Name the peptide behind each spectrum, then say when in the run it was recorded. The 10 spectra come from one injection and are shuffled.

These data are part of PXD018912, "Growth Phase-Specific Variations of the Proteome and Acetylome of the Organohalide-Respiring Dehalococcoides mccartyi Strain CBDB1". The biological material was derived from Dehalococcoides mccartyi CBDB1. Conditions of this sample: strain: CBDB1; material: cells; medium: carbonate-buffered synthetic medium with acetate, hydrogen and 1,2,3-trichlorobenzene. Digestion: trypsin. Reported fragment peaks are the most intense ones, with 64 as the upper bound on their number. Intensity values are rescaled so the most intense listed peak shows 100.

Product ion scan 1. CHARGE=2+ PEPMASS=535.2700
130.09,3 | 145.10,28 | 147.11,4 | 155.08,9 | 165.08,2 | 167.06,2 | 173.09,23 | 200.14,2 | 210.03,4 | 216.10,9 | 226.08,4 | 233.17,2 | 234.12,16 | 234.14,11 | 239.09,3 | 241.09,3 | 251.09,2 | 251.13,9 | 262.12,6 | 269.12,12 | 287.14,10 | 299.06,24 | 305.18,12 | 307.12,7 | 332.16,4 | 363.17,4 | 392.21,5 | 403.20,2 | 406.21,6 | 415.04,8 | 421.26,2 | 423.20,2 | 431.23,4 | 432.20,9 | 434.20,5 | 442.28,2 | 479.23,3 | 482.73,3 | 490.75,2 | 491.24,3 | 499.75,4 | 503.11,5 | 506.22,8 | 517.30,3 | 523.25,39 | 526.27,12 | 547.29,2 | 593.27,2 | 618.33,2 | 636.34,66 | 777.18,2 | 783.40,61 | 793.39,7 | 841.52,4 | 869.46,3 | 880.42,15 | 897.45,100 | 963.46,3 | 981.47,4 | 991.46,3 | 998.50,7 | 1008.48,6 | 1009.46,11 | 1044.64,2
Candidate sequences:
#1 ATNFLW(+31.99)ASK (0.90)
Assigned peaks:
130.09,3 y1-NH3 | 145.10,28 a2 | 147.11,4 y1 | 155.08,9 b2-H2O | 165.08,2 unassigned | 167.06,2 unassigned | 173.09,23 b2 | 200.14,2 unassigned | 210.03,4 unassigned | 216.10,9 TN internal | 226.08,4 unassigned | 233.17,2 unassigned | 234.12,16 NF-CO internal | 234.14,11 y2 | 239.09,3 unassigned | 241.09,3 unassigned | 251.09,2 unassigned | 251.13,9 unassigned | 262.12,6 NF internal | 269.12,12 b3-H2O | 287.14,10 b3 | 299.06,24 unassigned | 305.18,12 y3 | 307.12,7 unassigned | 332.16,4 LW(+31.99) internal | 363.17,4 TNF internal | 392.21,5 y6^2+ | 403.20,2 LW(+31.99)A internal | 406.21,6 a4 | 415.04,8 unassigned | 421.26,2 unassigned | 423.20,2 unassigned | 431.23,4 unassigned | 432.20,9 unassigned | 434.20,5 b4 | 442.28,2 unassigned | 479.23,3 FLW(+31.99) internal | 482.73,3 unassigned | 490.75,2 y8-H2O^2+ | 491.24,3 y8-NH3^2+ | 499.75,4 y8^2+ | 503.11,5 unassigned | 506.22,8 y4-NH3 | 517.30,3 unassigned | 523.25,39 y4 | 526.27,12 parent-H2O^2+ | 547.29,2 b5 | 593.27,2 NFLW(+31.99) internal | 618.33,2 y5-H2O | 636.34,66 y5 | 777.18,2 unassigned | 783.40,61 y6 | 793.39,7 unassigned | 841.52,4 unassigned | 869.46,3 unassigned | 880.42,15 y7-NH3 | 897.45,100 y7 | 963.46,3 unassigned | 981.47,4 y8-NH3 | 991.46,3 unassigned | 998.50,7 y8 | 1008.48,6 unassigned | 1009.46,11 unassigned | 1044.64,2 unassigned
tR = 53.4 min

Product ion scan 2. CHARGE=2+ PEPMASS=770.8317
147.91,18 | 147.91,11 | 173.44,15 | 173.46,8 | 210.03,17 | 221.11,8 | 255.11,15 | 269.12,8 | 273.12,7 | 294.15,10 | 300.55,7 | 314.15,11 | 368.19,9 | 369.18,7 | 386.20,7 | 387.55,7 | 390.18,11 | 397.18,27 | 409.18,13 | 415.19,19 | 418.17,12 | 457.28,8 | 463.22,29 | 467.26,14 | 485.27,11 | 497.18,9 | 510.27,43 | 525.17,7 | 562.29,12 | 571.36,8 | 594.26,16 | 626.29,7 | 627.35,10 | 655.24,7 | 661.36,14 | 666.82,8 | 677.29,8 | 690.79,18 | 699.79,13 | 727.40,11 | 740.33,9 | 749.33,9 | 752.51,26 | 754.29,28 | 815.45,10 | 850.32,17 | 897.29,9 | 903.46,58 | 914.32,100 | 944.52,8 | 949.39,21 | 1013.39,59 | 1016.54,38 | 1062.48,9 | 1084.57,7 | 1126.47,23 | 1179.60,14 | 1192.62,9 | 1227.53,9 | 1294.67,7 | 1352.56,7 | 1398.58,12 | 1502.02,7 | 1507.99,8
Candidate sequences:
#1 (+43.01)-VGGGTLVC(+57.02)C(+57.02)GQDM(+15.99)K (0.90)
Assigned peaks:
147.91,18 unassigned | 147.91,11 unassigned | 173.44,15 unassigned | 173.46,8 unassigned | 210.03,17 unassigned | 221.11,8 unassigned | 255.11,15 unassigned | 269.12,8 unassigned | 273.12,7 GGGT internal | 294.15,10 y2 | 300.55,7 unassigned | 314.15,11 b4 | 368.19,9 unassigned | 369.18,7 unassigned | 386.20,7 unassigned | 387.55,7 unassigned | 390.18,11 unassigned | 397.18,27 b5-H2O | 409.18,13 y3 | 415.19,19 b5 | 418.17,12 unassigned | 457.28,8 unassigned | 463.22,29 unassigned | 467.26,14 unassigned | 485.27,11 unassigned | 497.18,9 unassigned | 510.27,43 b6-H2O | 525.17,7 unassigned | 562.29,12 unassigned | 571.36,8 unassigned | 594.26,16 y5 | 626.29,7 unassigned | 627.35,10 b7 | 655.24,7 unassigned | 661.36,14 unassigned | 666.82,8 unassigned | 677.29,8 unassigned | 690.79,18 y13-H2O^2+ | 699.79,13 y13^2+ | 727.40,11 unassigned | 740.33,9 unassigned | 749.33,9 unassigned | 752.51,26 unassigned | 754.29,28 y6 | 815.45,10 unassigned | 850.32,17 y7-CH4SO | 897.29,9 y7-NH3 | 903.46,58 unassigned | 914.32,100 y7 | 944.52,8 unassigned | 949.39,21 y8-CH4SO | 1013.39,59 y8 | 1016.54,38 unassigned | 1062.48,9 unassigned | 1084.57,7 unassigned | 1126.47,23 y9 | 1179.60,14 unassigned | 1192.62,9 unassigned | 1227.53,9 unassigned | 1294.67,7 unassigned | 1352.56,7 unassigned | 1398.58,12 y13 | 1502.02,7 unassigned | 1507.99,8 unassigned
tR = 51.2 min

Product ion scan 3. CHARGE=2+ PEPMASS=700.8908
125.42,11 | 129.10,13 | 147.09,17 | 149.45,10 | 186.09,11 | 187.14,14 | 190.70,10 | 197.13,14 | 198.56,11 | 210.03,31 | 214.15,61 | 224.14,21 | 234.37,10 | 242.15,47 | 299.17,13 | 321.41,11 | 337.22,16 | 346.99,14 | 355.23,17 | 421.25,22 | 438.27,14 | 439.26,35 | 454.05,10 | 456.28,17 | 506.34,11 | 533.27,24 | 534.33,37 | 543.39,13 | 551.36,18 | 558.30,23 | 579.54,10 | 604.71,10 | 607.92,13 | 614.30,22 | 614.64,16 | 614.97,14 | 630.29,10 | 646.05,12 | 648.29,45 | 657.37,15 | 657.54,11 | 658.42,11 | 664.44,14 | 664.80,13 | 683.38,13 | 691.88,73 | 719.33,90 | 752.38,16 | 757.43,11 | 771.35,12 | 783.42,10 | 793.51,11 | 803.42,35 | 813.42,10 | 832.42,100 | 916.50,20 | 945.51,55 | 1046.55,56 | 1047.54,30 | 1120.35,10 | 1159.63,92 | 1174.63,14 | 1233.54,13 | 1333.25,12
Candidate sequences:
#1 QILTLIAN(+0.98)GNTNK (0.98)
Assigned peaks:
125.42,11 unassigned | 129.10,13 y1-H2O | 147.09,17 unassigned | 149.45,10 unassigned | 186.09,11 unassigned | 187.14,14 unassigned | 190.70,10 unassigned | 197.13,14 unassigned | 198.56,11 unassigned | 210.03,31 unassigned | 214.15,61 a2 | 224.14,21 b2-H2O | 234.37,10 unassigned | 242.15,47 b2 | 299.17,13 unassigned | 321.41,11 unassigned | 337.22,16 b3-H2O | 346.99,14 unassigned | 355.23,17 b3 | 421.25,22 unassigned | 438.27,14 b4-H2O | 439.26,35 b4-NH3 | 454.05,10 unassigned | 456.28,17 b4 | 506.34,11 unassigned | 533.27,24 y5 | 534.33,37 unassigned | 543.39,13 unassigned | 551.36,18 b5-H2O | 558.30,23 unassigned | 579.54,10 unassigned | 604.71,10 unassigned | 607.92,13 unassigned | 614.30,22 unassigned | 614.64,16 unassigned | 614.97,14 unassigned | 630.29,10 unassigned | 646.05,12 unassigned | 648.29,45 y6 | 657.37,15 unassigned | 657.54,11 unassigned | 658.42,11 unassigned | 664.44,14 b6-H2O | 664.80,13 unassigned | 683.38,13 unassigned | 691.88,73 parent-H2O^2+ | 719.33,90 y7 | 752.38,16 unassigned | 757.43,11 unassigned | 771.35,12 unassigned | 783.42,10 unassigned | 793.51,11 unassigned | 803.42,35 unassigned | 813.42,10 unassigned | 832.42,100 y8 | 916.50,20 unassigned | 945.51,55 y9 | 1046.55,56 y10 | 1047.54,30 unassigned | 1120.35,10 unassigned | 1159.63,92 y11 | 1174.63,14 unassigned | 1233.54,13 unassigned | 1333.25,12 unassigned
tR = 63.2 min

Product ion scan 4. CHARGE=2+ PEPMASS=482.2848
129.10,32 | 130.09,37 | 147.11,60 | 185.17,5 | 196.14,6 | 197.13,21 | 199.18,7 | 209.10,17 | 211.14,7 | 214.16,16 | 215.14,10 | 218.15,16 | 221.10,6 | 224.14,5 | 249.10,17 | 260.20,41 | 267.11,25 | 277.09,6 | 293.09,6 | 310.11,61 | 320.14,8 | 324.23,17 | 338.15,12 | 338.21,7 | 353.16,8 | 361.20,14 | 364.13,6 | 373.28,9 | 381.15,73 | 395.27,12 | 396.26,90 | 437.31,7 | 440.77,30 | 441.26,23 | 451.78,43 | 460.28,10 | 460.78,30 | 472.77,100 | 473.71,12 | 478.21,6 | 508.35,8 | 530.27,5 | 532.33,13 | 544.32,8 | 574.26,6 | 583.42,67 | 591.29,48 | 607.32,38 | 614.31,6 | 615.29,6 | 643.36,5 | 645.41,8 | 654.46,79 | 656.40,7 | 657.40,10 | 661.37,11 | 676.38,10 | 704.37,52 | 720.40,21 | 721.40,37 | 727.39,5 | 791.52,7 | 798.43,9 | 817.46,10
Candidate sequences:
#1 (+43.01)-EHAPLIIK (0.90)
Assigned peaks:
129.10,32 y1-H2O | 130.09,37 y1-NH3 | 147.11,60 y1 | 185.17,5 unassigned | 196.14,6 unassigned | 197.13,21 unassigned | 199.18,7 unassigned | 209.10,17 HA internal | 211.14,7 PL internal | 214.16,16 unassigned | 215.14,10 unassigned | 218.15,16 unassigned | 221.10,6 unassigned | 224.14,5 unassigned | 249.10,17 unassigned | 260.20,41 y2 | 267.11,25 unassigned | 277.09,6 unassigned | 293.09,6 unassigned | 310.11,61 b2 | 320.14,8 unassigned | 324.23,17 PLI internal | 338.15,12 unassigned | 338.21,7 unassigned | 353.16,8 a3 | 361.20,14 unassigned | 364.13,6 unassigned | 373.28,9 y3 | 381.15,73 b3 | 395.27,12 APLI internal | 396.26,90 y7^2+ | 437.31,7 PLII internal | 440.77,30 unassigned | 441.26,23 unassigned | 451.78,43 unassigned | 460.28,10 unassigned | 460.78,30 unassigned | 472.77,100 unassigned | 473.71,12 unassigned | 478.21,6 b4 | 508.35,8 unassigned | 530.27,5 unassigned | 532.33,13 unassigned | 544.32,8 unassigned | 574.26,6 unassigned | 583.42,67 y5 | 591.29,48 b5 | 607.32,38 unassigned | 614.31,6 unassigned | 615.29,6 unassigned | 643.36,5 unassigned | 645.41,8 unassigned | 654.46,79 y6 | 656.40,7 unassigned | 657.40,10 unassigned | 661.37,11 unassigned | 676.38,10 a6 | 704.37,52 b6 | 720.40,21 unassigned | 721.40,37 unassigned | 727.39,5 unassigned | 791.52,7 y7 | 798.43,9 unassigned | 817.46,10 b7
tR = 46.0 min

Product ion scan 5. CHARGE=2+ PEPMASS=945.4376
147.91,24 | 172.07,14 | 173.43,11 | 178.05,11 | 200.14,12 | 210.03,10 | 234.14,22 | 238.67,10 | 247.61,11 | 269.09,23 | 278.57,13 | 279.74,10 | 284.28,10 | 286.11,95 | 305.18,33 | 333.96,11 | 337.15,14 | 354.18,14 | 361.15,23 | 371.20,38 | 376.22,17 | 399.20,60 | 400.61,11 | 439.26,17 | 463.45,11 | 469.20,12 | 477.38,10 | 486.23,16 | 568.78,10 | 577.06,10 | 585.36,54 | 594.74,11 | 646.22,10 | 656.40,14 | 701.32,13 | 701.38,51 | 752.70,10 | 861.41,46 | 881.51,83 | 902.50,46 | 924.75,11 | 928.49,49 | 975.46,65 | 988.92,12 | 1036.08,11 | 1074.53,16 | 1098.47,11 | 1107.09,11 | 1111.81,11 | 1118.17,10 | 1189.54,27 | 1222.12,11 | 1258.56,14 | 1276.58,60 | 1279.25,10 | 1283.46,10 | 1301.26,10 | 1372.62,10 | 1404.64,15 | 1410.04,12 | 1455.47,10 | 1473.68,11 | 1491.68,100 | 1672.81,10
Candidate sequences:
#1 (+43.01)-QNISQSDVNC(+57.02)PDLAASK (0.90)
Assigned peaks:
147.91,24 unassigned | 172.07,14 b1 | 173.43,11 unassigned | 178.05,11 unassigned | 200.14,12 unassigned | 210.03,10 unassigned | 234.14,22 y2 | 238.67,10 unassigned | 247.61,11 unassigned | 269.09,23 b2-NH3 | 278.57,13 unassigned | 279.74,10 unassigned | 284.28,10 unassigned | 286.11,95 b2 | 305.18,33 y3 | 333.96,11 unassigned | 337.15,14 unassigned | 354.18,14 unassigned | 361.15,23 unassigned | 371.20,38 a3 | 376.22,17 y4 | 399.20,60 b3 | 400.61,11 unassigned | 439.26,17 unassigned | 463.45,11 unassigned | 469.20,12 b4-NH3 | 477.38,10 unassigned | 486.23,16 b4 | 568.78,10 unassigned | 577.06,10 unassigned | 585.36,54 unassigned | 594.74,11 unassigned | 646.22,10 unassigned | 656.40,14 unassigned | 701.32,13 b6 | 701.38,51 y7 | 752.70,10 unassigned | 861.41,46 y8 | 881.51,83 unassigned | 902.50,46 unassigned | 924.75,11 unassigned | 928.49,49 unassigned | 975.46,65 y9 | 988.92,12 unassigned | 1036.08,11 unassigned | 1074.53,16 y10 | 1098.47,11 unassigned | 1107.09,11 unassigned | 1111.81,11 unassigned | 1118.17,10 unassigned | 1189.54,27 y11 | 1222.12,11 unassigned | 1258.56,14 unassigned | 1276.58,60 y12 | 1279.25,10 unassigned | 1283.46,10 unassigned | 1301.26,10 unassigned | 1372.62,10 unassigned | 1404.64,15 y13 | 1410.04,12 unassigned | 1455.47,10 unassigned | 1473.68,11 unassigned | 1491.68,100 y14 | 1672.81,10 unassigned
tR = 54.2 min

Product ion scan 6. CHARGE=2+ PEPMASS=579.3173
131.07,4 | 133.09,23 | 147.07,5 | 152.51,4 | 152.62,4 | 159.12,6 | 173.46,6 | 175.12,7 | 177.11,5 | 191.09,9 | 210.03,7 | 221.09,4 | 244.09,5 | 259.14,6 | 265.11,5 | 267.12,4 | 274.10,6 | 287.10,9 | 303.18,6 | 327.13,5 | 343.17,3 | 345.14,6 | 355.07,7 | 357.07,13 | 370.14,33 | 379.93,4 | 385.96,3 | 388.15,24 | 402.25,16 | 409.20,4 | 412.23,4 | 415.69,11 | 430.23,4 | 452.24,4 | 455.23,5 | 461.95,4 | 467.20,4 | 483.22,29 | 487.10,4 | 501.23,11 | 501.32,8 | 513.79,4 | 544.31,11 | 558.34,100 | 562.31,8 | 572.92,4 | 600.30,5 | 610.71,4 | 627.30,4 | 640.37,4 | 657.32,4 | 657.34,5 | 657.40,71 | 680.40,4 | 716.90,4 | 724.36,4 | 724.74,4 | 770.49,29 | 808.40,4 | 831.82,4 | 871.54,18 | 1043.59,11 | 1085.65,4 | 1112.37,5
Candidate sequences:
#1 (+43.01)-AGDTLVGVVQR (0.90)
Assigned peaks:
131.07,4 unassigned | 133.09,23 unassigned | 147.07,5 unassigned | 152.51,4 unassigned | 152.62,4 unassigned | 159.12,6 unassigned | 173.46,6 unassigned | 175.12,7 y1 | 177.11,5 unassigned | 191.09,9 unassigned | 210.03,7 unassigned | 221.09,4 unassigned | 244.09,5 unassigned | 259.14,6 unassigned | 265.11,5 unassigned | 267.12,4 unassigned | 274.10,6 GDT internal | 287.10,9 b3 | 303.18,6 y2 | 327.13,5 unassigned | 343.17,3 unassigned | 345.14,6 unassigned | 355.07,7 unassigned | 357.07,13 unassigned | 370.14,33 b4-H2O | 379.93,4 unassigned | 385.96,3 unassigned | 388.15,24 b4 | 402.25,16 y3 | 409.20,4 unassigned | 412.23,4 unassigned | 415.69,11 unassigned | 430.23,4 unassigned | 452.24,4 unassigned | 455.23,5 unassigned | 461.95,4 unassigned | 467.20,4 unassigned | 483.22,29 b5-H2O | 487.10,4 unassigned | 501.23,11 b5 | 501.32,8 y4 | 513.79,4 y10-NH3^2+ | 544.31,11 unassigned | 558.34,100 y5 | 562.31,8 unassigned | 572.92,4 unassigned | 600.30,5 b6 | 610.71,4 unassigned | 627.30,4 unassigned | 640.37,4 y6-NH3 | 657.32,4 b7 | 657.34,5 unassigned | 657.40,71 y6 | 680.40,4 unassigned | 716.90,4 unassigned | 724.36,4 unassigned | 724.74,4 unassigned | 770.49,29 y7 | 808.40,4 unassigned | 831.82,4 unassigned | 871.54,18 y8 | 1043.59,11 y10 | 1085.65,4 unassigned | 1112.37,5 unassigned
tR = 69.4 min

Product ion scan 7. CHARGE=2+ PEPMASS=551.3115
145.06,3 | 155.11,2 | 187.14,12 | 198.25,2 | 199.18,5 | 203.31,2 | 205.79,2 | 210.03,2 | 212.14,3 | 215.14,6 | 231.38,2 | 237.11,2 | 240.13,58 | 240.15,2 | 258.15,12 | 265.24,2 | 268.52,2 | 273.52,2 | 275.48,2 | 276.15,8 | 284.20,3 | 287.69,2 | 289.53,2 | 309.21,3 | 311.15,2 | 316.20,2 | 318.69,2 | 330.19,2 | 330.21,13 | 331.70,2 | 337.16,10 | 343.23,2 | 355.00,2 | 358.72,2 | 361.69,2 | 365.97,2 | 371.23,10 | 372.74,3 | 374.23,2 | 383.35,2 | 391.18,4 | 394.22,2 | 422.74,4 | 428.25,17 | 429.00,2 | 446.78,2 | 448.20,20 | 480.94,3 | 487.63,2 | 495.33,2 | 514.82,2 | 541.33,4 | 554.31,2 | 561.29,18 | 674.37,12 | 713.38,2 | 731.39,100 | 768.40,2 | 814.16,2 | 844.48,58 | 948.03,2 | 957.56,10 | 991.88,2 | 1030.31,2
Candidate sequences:
#1 (+43.01)-TIIGLIGDEK (0.90)
Assigned peaks:
145.06,3 b1 | 155.11,2 unassigned | 187.14,12 unassigned | 198.25,2 unassigned | 199.18,5 unassigned | 203.31,2 unassigned | 205.79,2 unassigned | 210.03,2 unassigned | 212.14,3 unassigned | 215.14,6 unassigned | 231.38,2 unassigned | 237.11,2 unassigned | 240.13,58 b2-H2O | 240.15,2 unassigned | 258.15,12 b2 | 265.24,2 unassigned | 268.52,2 unassigned | 273.52,2 unassigned | 275.48,2 unassigned | 276.15,8 y2 | 284.20,3 IIG internal | 287.69,2 unassigned | 289.53,2 unassigned | 309.21,3 unassigned | 311.15,2 unassigned | 316.20,2 unassigned | 318.69,2 unassigned | 330.19,2 unassigned | 330.21,13 unassigned | 331.70,2 unassigned | 337.16,10 unassigned | 343.23,2 a3 | 355.00,2 unassigned | 358.72,2 unassigned | 361.69,2 unassigned | 365.97,2 unassigned | 371.23,10 b3 | 372.74,3 unassigned | 374.23,2 unassigned | 383.35,2 unassigned | 391.18,4 y3 | 394.22,2 unassigned | 422.74,4 y8^2+ | 428.25,17 b4 | 429.00,2 unassigned | 446.78,2 unassigned | 448.20,20 y4 | 480.94,3 unassigned | 487.63,2 unassigned | 495.33,2 unassigned | 514.82,2 unassigned | 541.33,4 b5 | 554.31,2 unassigned | 561.29,18 y5 | 674.37,12 y6 | 713.38,2 y7-H2O | 731.39,100 y7 | 768.40,2 unassigned | 814.16,2 unassigned | 844.48,58 y8 | 948.03,2 unassigned | 957.56,10 y9 | 991.88,2 unassigned | 1030.31,2 unassigned
tR = 89.7 min

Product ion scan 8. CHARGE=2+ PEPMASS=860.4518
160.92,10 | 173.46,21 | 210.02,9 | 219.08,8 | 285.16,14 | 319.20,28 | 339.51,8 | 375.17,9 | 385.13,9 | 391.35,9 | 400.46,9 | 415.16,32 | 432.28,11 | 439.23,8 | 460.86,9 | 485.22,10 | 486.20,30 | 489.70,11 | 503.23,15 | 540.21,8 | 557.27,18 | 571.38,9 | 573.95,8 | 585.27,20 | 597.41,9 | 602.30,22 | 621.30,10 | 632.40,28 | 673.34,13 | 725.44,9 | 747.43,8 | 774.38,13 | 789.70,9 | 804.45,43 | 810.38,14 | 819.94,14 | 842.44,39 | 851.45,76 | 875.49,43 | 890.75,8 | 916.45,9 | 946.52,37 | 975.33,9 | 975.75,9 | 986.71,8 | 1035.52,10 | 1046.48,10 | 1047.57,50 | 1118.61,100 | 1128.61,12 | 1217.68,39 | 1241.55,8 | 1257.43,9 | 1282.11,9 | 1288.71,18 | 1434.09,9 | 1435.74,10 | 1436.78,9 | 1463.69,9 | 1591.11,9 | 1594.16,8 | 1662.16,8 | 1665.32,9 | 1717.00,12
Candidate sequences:
#1 QGVM(+15.99)AVATAAGN(+0.98)TVITAK (0.99)
Assigned peaks:
160.92,10 unassigned | 173.46,21 unassigned | 210.02,9 unassigned | 219.08,8 M(+15.99)A internal | 285.16,14 b3 | 319.20,28 y3 | 339.51,8 unassigned | 375.17,9 GVM(+15.99)A internal | 385.13,9 unassigned | 391.35,9 unassigned | 400.46,9 unassigned | 415.16,32 b4-NH3 | 432.28,11 y4 | 439.23,8 b5-CH4SO | 460.86,9 unassigned | 485.22,10 b5-H2O | 486.20,30 b5-NH3 | 489.70,11 unassigned | 503.23,15 b5 | 540.21,8 unassigned | 557.27,18 unassigned | 571.38,9 unassigned | 573.95,8 unassigned | 585.27,20 b6-NH3 | 597.41,9 unassigned | 602.30,22 b6 | 621.30,10 unassigned | 632.40,28 y6 | 673.34,13 b7 | 725.44,9 unassigned | 747.43,8 y7 | 774.38,13 b8 | 789.70,9 unassigned | 804.45,43 y8 | 810.38,14 unassigned | 819.94,14 unassigned | 842.44,39 unassigned | 851.45,76 parent-H2O^2+ | 875.49,43 y9 | 890.75,8 unassigned | 916.45,9 b10 | 946.52,37 y10 | 975.33,9 unassigned | 975.75,9 unassigned | 986.71,8 unassigned | 1035.52,10 unassigned | 1046.48,10 unassigned | 1047.57,50 y11 | 1118.61,100 y12 | 1128.61,12 unassigned | 1217.68,39 y13 | 1241.55,8 unassigned | 1257.43,9 unassigned | 1282.11,9 unassigned | 1288.71,18 y14 | 1434.09,9 unassigned | 1435.74,10 y15 | 1436.78,9 unassigned | 1463.69,9 unassigned | 1591.11,9 unassigned | 1594.16,8 unassigned | 1662.16,8 unassigned | 1665.32,9 unassigned | 1717.00,12 unassigned
tR = 51.6 min

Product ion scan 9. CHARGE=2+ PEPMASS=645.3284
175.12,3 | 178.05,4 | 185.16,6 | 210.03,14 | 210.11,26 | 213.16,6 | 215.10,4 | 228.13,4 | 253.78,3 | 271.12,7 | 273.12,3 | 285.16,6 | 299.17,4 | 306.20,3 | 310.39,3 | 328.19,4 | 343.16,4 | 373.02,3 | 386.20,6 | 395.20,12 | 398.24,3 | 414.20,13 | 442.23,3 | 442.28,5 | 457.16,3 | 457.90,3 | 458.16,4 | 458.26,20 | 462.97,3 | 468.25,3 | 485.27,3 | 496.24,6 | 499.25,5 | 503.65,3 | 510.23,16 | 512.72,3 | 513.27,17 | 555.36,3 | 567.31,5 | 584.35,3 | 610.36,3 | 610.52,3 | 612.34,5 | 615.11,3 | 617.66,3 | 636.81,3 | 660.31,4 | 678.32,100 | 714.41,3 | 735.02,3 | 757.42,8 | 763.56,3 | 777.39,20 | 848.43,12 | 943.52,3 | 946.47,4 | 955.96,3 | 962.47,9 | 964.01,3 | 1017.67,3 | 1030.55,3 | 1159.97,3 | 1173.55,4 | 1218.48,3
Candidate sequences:
#1 VDLNAVPAN(+0.98)GYR (0.99)
Assigned peaks:
175.12,3 y1 | 178.05,4 unassigned | 185.16,6 unassigned | 210.03,14 unassigned | 210.11,26 unassigned | 213.16,6 unassigned | 215.10,4 b2 | 228.13,4 LN internal | 253.78,3 unassigned | 271.12,7 unassigned | 273.12,3 unassigned | 285.16,6 NAV internal | 299.17,4 LNA internal | 306.20,3 unassigned | 310.39,3 unassigned | 328.19,4 b3 | 343.16,4 DLN internal | 373.02,3 unassigned | 386.20,6 unassigned | 395.20,12 y3 | 398.24,3 LNAV internal | 414.20,13 DLNA internal | 442.23,3 b4 | 442.28,5 unassigned | 457.16,3 unassigned | 457.90,3 unassigned | 458.16,4 unassigned | 458.26,20 unassigned | 462.97,3 unassigned | 468.25,3 unassigned | 485.27,3 a5 | 496.24,6 b5-NH3 | 499.25,5 unassigned | 503.65,3 unassigned | 510.23,16 y4 | 512.72,3 unassigned | 513.27,17 b5 | 555.36,3 unassigned | 567.31,5 unassigned | 584.35,3 a6 | 610.36,3 unassigned | 610.52,3 unassigned | 612.34,5 b6 | 615.11,3 unassigned | 617.66,3 unassigned | 636.81,3 parent-NH3^2+ | 660.31,4 unassigned | 678.32,100 y6 | 714.41,3 unassigned | 735.02,3 unassigned | 757.42,8 unassigned | 763.56,3 unassigned | 777.39,20 y7 | 848.43,12 y8 | 943.52,3 unassigned | 946.47,4 unassigned | 955.96,3 unassigned | 962.47,9 y9 | 964.01,3 unassigned | 1017.67,3 unassigned | 1030.55,3 unassigned | 1159.97,3 unassigned | 1173.55,4 y11-NH3 | 1218.48,3 unassigned
tR = 50.8 min

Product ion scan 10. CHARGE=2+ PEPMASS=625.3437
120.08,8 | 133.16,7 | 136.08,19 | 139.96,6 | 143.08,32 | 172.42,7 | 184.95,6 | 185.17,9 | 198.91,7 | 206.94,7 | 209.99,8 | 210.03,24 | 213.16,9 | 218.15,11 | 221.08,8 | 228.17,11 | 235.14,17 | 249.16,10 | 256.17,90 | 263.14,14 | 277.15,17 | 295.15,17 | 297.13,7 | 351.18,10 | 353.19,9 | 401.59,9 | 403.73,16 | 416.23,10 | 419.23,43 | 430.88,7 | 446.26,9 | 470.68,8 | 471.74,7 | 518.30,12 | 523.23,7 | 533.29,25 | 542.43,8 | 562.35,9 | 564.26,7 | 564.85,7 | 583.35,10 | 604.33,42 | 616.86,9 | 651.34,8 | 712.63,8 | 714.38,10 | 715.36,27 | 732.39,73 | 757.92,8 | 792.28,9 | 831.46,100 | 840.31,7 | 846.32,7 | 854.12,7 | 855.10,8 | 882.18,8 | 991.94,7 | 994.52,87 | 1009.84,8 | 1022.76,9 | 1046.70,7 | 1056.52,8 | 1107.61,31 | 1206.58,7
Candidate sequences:
#1 (+43.01)-VLYVQASDLAK (0.90)
Assigned peaks:
120.08,8 unassigned | 133.16,7 unassigned | 136.08,19 imm(Y) | 139.96,6 unassigned | 143.08,32 b1 | 172.42,7 unassigned | 184.95,6 unassigned | 185.17,9 unassigned | 198.91,7 unassigned | 206.94,7 unassigned | 209.99,8 unassigned | 210.03,24 unassigned | 213.16,9 unassigned | 218.15,11 y2 | 221.08,8 unassigned | 228.17,11 a2 | 235.14,17 YV-CO internal | 249.16,10 LY-CO internal | 256.17,90 b2 | 263.14,14 YV internal | 277.15,17 LY internal | 295.15,17 unassigned | 297.13,7 unassigned | 351.18,10 unassigned | 353.19,9 unassigned | 401.59,9 unassigned | 403.73,16 unassigned | 416.23,10 y8^2+ | 419.23,43 b3 | 430.88,7 unassigned | 446.26,9 y4 | 470.68,8 unassigned | 471.74,7 unassigned | 518.30,12 b4 | 523.23,7 unassigned | 533.29,25 y5 | 542.43,8 unassigned | 562.35,9 unassigned | 564.26,7 unassigned | 564.85,7 unassigned | 583.35,10 unassigned | 604.33,42 y6 | 616.86,9 unassigned | 651.34,8 unassigned | 712.63,8 unassigned | 714.38,10 y7-H2O | 715.36,27 y7-NH3 | 732.39,73 y7 | 757.92,8 unassigned | 792.28,9 unassigned | 831.46,100 y8 | 840.31,7 unassigned | 846.32,7 unassigned | 854.12,7 unassigned | 855.10,8 unassigned | 882.18,8 unassigned | 991.94,7 unassigned | 994.52,87 y9 | 1009.84,8 unassigned | 1022.76,9 unassigned | 1046.70,7 unassigned | 1056.52,8 unassigned | 1107.61,31 y10 | 1206.58,7 unassigned
tR = 86.5 min